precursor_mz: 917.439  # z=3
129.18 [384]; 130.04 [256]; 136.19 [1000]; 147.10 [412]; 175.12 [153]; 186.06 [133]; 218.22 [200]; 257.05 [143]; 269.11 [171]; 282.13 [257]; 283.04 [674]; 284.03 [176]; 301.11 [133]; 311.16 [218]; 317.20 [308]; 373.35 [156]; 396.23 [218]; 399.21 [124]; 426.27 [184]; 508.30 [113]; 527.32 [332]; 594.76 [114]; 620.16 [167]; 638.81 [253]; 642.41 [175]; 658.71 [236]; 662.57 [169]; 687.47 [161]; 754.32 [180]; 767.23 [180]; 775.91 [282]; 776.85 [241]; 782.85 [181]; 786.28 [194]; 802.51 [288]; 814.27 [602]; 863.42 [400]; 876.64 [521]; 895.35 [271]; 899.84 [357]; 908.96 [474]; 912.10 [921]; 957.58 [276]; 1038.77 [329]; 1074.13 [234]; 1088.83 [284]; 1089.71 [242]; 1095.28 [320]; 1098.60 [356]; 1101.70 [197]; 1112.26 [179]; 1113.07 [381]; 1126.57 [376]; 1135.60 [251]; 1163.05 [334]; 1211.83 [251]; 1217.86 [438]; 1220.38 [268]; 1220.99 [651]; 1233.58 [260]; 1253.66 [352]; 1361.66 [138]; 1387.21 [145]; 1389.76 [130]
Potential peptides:
  YFDGSGGNNHALQHYQETGFPLAVK - 0.90
Monoisotopic mass: 2749.2885 Da; Intensity explained: 40%; Backbone bonds with an ion: 9 of 24; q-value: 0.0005; Residues the ladder does not order: G4-L12, H14-G19, P21-L22, A23-V24
Fragment annotation: 147.10: y1, 317.20: y3, 527.32: y5, 1389.76: y12, 1163.05: y22(2+), 775.91: y22(3+), 1220.99: y23(2+), 814.27: y23(3+), 863.42: y24(3+), 311.16: b2, 426.27: b3, 1233.58: b12, 1361.66: b13, 1038.77: b19(2+), 1217.86: b22(2+), 129.18: y1-H2O, 283.04: a2, 895.35: b16(2+) or b9-NH3, 136.19: immonium Y

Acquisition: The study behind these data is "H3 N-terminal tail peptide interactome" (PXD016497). This sample is of Xenopus laevis origin. Conditions of this sample: material: egg extract; extract: biotinylated H3.3 N-terminal tail peptide pull-down, streptavidin beads. Protein digestion was performed with trypsin. Instrument: Orbitrap Fusion (fragmentation by HCD). Low-resolution MS/MS; allow 0.5 m/z on fragment masses.